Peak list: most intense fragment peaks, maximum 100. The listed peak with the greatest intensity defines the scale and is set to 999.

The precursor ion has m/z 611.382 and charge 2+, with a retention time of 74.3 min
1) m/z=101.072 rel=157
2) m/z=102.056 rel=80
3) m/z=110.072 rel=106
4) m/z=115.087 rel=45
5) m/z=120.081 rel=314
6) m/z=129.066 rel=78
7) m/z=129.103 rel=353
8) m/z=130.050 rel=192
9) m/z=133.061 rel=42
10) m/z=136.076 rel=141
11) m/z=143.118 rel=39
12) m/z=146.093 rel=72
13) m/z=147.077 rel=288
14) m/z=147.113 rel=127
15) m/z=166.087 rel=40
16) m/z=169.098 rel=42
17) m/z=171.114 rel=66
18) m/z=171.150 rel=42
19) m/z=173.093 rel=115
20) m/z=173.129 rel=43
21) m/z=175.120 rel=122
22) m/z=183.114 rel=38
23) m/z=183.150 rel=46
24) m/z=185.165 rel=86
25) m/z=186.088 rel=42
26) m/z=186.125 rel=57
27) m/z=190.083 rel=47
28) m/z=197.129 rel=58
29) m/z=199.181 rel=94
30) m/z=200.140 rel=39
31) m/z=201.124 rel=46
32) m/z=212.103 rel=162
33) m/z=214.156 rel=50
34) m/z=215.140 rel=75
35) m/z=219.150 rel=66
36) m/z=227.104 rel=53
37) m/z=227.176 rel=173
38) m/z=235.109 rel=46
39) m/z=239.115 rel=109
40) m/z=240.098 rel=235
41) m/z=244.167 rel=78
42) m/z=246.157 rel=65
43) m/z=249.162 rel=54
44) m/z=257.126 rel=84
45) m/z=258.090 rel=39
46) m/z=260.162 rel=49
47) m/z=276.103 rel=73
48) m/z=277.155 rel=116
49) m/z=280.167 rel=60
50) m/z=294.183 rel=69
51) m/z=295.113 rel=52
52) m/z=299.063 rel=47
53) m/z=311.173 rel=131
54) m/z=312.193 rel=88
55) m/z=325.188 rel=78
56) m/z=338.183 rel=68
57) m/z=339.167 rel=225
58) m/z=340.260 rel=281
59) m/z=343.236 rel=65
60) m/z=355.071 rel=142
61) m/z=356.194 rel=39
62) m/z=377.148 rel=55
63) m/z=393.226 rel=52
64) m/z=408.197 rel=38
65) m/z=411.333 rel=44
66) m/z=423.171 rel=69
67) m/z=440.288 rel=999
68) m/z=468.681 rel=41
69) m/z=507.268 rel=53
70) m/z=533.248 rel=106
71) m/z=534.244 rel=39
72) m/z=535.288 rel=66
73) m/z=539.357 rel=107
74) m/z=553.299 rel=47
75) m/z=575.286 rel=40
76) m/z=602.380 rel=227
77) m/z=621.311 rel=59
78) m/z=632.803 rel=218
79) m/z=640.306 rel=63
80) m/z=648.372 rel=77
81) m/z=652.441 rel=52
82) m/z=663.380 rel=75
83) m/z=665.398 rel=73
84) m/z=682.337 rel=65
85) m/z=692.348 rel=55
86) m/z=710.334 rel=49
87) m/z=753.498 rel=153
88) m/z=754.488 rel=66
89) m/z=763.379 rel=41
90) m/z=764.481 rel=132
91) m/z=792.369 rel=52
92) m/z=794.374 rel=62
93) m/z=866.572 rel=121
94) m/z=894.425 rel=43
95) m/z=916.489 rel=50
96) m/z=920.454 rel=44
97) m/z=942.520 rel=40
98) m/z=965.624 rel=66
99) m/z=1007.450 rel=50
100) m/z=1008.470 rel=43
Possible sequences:
- QQVLTLVPPVK	99%
Modified residues: none
Monoisotopic mass: 1220.7493 Da
Matched intensity: 34%
Source protein: Glycosyltransferase (AXG93_2817s1160, A0A176W3X4)
Taxon: Marchantia polymorpha
Peak labels: 440.288: y4, 129.103: y1-H2O, 240.098: b2-NH3, 602.380: p-H2O(2+), 339.167: b3-NH3, 101.072: a1, 753.498: y7, 147.113: y1, 866.572: y8, 239.115: b2-H2O, 539.357: y5, 257.126: b2, 665.398: b6-H2O, 294.183: internal VPP, 338.183: b3-H2O, 343.236: y3, 652.441: y6, 553.299: b5-NH3, 356.194: b3

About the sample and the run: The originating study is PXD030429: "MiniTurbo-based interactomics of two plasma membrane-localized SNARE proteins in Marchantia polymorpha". Material from Marchantia polymorpha was analysed. Digestion enzyme: trypsin. Instrument: Q Exactive; fragmentation: HCD.